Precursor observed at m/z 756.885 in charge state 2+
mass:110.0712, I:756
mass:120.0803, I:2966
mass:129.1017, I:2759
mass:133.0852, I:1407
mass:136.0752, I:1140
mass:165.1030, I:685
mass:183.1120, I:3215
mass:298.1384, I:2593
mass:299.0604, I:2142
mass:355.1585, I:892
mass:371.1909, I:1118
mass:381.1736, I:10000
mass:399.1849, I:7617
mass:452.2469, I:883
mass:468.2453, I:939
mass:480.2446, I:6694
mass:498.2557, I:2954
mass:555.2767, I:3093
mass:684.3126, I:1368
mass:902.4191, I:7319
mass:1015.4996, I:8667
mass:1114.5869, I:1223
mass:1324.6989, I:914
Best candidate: (+26.02)-VGDTVIFAESYGTK (prob. 0.90)
Modifications: an acetaldehyde adduct on the N-terminus
Protein's organism: Vibrio cholerae
Marked peaks:
468.2453,y4
555.2767,y5
684.3126,y6
902.4191,y8
1015.4996,y9
1114.5869,y10
183.1120,b2
298.1384,b3
399.1849,b4
498.2557,b5
129.1017,y1-H2O
165.1030,b2-H2O
381.1736,b4-H2O
480.2446,b5-H2O
371.1909,a4
120.0803,immonium F
136.0752,immonium Y

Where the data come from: The sample material stems from Vibrio cholerae O1 biovar El Tor str. N16961. Conditions of this sample: material: cell lysate immunoprecipitate; genotype: wild type with empty vector control; treatment: anti-FLAG pull-down; medium: LB; time: mid-log phase. Proteolytic enzyme: trypsin. Instrument and fragmentation method: Q Exactive Plus, HCD.